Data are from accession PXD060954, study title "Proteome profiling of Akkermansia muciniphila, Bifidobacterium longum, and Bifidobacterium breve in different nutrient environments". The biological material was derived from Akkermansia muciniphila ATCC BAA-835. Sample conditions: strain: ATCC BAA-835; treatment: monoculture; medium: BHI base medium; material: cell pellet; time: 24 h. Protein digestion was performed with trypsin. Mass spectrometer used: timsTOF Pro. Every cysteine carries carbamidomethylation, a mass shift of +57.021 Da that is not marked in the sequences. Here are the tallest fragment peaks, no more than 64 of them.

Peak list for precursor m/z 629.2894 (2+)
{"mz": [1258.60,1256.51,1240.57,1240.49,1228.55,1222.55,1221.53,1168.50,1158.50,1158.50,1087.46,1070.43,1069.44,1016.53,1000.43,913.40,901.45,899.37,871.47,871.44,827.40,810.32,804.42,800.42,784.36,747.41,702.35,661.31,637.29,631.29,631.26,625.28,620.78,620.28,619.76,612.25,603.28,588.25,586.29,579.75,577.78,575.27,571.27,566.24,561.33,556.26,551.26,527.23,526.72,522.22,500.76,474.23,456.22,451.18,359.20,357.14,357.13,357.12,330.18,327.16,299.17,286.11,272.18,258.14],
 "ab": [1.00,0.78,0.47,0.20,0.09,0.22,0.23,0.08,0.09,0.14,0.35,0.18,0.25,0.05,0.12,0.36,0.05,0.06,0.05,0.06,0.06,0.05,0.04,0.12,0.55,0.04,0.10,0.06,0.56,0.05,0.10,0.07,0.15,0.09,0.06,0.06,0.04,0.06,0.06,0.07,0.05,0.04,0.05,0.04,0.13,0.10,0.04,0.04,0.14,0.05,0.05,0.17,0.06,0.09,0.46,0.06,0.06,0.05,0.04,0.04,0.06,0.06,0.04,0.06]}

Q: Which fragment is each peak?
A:
359.20  y3+ +PSR
474.23  y4+ +D
637.29  y5+ +Y
913.40  y7+ +EF
1000.43  y8+ +S
1087.46  y9+ +S
1158.50  y10+ +A
579.75  y10++
258.14  b3+ +VAS
784.36  b7+
899.37  b8+ +D
456.22  y4-H2O+
1069.44  y9-H2O+
1070.43  y9-NH3+
327.16  b4-H2O+
603.28  b6-H2O+
620.28  precursor-H2O++
620.78  precursor-NH3++
451.18  int. SSEF

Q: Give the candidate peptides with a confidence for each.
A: VASSEFYDPSR (99%)

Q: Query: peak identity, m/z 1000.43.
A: At m/z 1000.43: y8+, corresponding to the last 8 residues (SEFYDPSR), charge 1+.

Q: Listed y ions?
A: y3, y4, y5, y7, y8, y9 and y10.

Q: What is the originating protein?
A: Enolase (eno, A0AAX0WI26), residues 245 to 255.